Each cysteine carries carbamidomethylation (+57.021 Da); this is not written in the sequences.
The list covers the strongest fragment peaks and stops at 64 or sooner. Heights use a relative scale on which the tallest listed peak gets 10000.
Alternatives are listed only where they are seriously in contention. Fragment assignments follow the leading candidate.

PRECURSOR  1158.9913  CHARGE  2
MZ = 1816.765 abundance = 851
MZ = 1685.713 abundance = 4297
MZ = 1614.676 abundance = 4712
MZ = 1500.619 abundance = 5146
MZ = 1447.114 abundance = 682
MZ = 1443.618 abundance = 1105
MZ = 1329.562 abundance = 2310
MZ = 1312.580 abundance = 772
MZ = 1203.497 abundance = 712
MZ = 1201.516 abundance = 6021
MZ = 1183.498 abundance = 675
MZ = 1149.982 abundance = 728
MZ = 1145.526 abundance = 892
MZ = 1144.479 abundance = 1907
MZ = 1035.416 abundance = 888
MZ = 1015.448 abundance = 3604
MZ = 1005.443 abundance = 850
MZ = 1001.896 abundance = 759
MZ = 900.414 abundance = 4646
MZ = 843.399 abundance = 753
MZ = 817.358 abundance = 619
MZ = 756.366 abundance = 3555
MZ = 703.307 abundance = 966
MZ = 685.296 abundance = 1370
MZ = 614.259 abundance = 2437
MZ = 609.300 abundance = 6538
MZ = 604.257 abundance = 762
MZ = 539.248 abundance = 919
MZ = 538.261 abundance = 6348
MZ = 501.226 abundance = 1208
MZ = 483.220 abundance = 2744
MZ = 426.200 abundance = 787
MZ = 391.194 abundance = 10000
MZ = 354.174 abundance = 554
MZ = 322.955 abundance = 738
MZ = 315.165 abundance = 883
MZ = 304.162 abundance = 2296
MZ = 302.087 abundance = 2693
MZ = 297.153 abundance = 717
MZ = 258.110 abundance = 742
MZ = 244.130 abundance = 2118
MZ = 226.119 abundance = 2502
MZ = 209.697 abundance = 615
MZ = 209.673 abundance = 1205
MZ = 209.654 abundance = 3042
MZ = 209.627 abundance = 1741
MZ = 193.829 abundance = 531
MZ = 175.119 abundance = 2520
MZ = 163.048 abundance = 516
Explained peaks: {"175.119": "y1 +R", "304.162": "y2 +E", "391.194": "y3 +S", "538.261": "y4 +F", "609.300": "y5 +A", "756.366": "y6 +F", "843.399": "y7 +S", "900.414": "y8 +G", "1015.448": "y9 +D", "1144.479": "y10 +E", "1201.516": "y11 +G", "1329.562": "y12 +Q", "1443.618": "y13 +N", "1500.619": "y14 +G", "1614.676": "y15 +N", "1685.713": "y16 +A", "1816.765": "y17 +M", "1001.896": "y19²⁺ +GE", "244.130": "b3 +GSV", "315.165": "b4 +A", "501.226": "b6 +GE", "703.307": "b8 +MA", "817.358": "b9 +N", "1183.498": "y11-H2O", "226.119": "b3-H2O", "297.153": "b4-H2O", "354.174": "b5-H2O", "483.220": "b6-H2O", "614.259": "b7-H2O", "685.296": "b8-H2O", "1149.982": "p-H2O²⁺", "258.110": "int. AGE"}
Best hit: GSVAGEMANGNQGEDGSFAFSER
Reliability: almost certain
Elemental formula: C94H141N29O38S
Mass error: -1.4 ppm
Share of listed intensity explained: 82%
Cleavages seen: 19 of 22

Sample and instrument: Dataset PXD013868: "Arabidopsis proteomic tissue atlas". This one is from Arabidopsis thaliana. Recorded for this sample: strain: Columbia-0; genotype: wild type. Digestion enzyme: trypsin. Fragmentation by HCD; spectra measured on Q Exactive HF.